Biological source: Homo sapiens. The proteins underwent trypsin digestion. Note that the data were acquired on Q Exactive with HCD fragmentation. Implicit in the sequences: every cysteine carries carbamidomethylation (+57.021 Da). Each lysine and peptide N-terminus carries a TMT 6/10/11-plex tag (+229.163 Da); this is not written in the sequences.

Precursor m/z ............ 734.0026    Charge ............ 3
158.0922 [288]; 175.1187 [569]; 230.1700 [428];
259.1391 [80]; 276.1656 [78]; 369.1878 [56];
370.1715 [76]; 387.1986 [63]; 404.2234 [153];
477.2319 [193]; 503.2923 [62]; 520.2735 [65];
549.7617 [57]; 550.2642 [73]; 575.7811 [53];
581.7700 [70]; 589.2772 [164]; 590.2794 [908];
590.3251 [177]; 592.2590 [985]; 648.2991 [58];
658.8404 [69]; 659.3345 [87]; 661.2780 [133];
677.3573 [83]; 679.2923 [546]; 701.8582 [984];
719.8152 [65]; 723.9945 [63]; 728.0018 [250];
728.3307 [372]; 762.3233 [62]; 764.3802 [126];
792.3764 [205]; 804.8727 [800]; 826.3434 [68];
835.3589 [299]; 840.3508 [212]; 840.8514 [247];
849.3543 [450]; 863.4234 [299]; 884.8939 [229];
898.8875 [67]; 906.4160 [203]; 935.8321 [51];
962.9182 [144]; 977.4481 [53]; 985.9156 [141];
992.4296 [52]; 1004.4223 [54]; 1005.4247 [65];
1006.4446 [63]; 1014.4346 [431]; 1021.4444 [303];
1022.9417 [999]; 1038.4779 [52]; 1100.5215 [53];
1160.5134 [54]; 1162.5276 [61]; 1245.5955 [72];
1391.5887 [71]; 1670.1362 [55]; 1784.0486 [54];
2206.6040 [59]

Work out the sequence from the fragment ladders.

The neutral mass is 2198.986 Da for the 3+ precursor at m/z 734.0026.

y-ion ladder, read starting at the C-terminus, from H2O plus a proton (19.018):
y1 175.1187: +156.1009 = R
y2 276.1656: +101.0469 = T
y3 404.2234: +128.0578 = Q
y4 503.2923: +99.0689 = V
y5 590.3251: +87.0328 = S
y6 677.3573: +87.0322 = S
y ion 863.4234: +186.0661 = tentatively W, or A + D, or E + G, order unknown
From the final y ion to the whole peptide (MH+): 1336.57 = a gap that this step does not resolve

b ions, from the N-terminus, starting at a proton (1.007):
b2 477.2319: +476.2246 = tentatively C(+57.02) + S, after taking off the terminal +229.16, order unknown
b3 592.2590: +115.0271 = D
b4 679.2923: +87.0333 = S
b5 792.3764: +113.0841 = L/I
b6 906.4160: +114.0396 = N
b7 1021.4444: +115.0284 = maybe D

Given the precursor mass, the b ion at 1021.4444 and the y ion at 863.4234 break bonds that are 316.13 apart: tentatively C(+57.02) + R, order unknown

From these steps alone: [476.2246 Da]DSLN[115.0284 Da][316.13 Da][186.0661 Da]SSVQTR. Read L as L or I.

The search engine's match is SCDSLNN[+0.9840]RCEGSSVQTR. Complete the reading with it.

476.2246: [+229.1629]-SC[+57.0215], 476.226 by calculation
115.0284: N[+0.9840], 115.027 by calculation
316.13: RC[+57.0215], 316.132 by calculation
186.0661: EG, 186.064 by calculation
The whole peptide comes to 2198.985 Da, against 2198.986 measured.

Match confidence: 99%
Peak assignments: 158.0922 = y1-17 | 175.1187 = y1 | 230.1700 = whole tag | 259.1391 = y2-17 | 276.1656 = y2 | 387.1986 = y3-17 | 404.2234 = y3 | 477.2319 = b2 | 503.2923 = y4 | 581.7700 = y10-17^2 | 589.2772 = b8^2 | 590.2794 = y10^2 | 590.3251 = y5 | 592.2590 = b3 | 661.2780 = b4-18 | 677.3573 = y6 | 679.2923 = b4 | 728.0018 = precursor-18^3 | 728.3307 = precursor-17^3 | 762.3233 = b11^2 | 764.3802 = a5 | 792.3764 = b5 | 804.8727 = y14^2 | 840.3508 = b13-18^2 | 840.8514 = b13-18^2 isotope | 849.3543 = b13^2 | 863.4234 = y8 | 898.8875 = b14^2 | 906.4160 = b6 | 962.9182 = b15^2 | 1004.4223 = b7-17 | 1005.4247 = b7-17 isotope | 1021.4444 = b7 | 1160.5134 = b8-17 | 1162.5276 = y10-17 | 1391.5887 = y12-17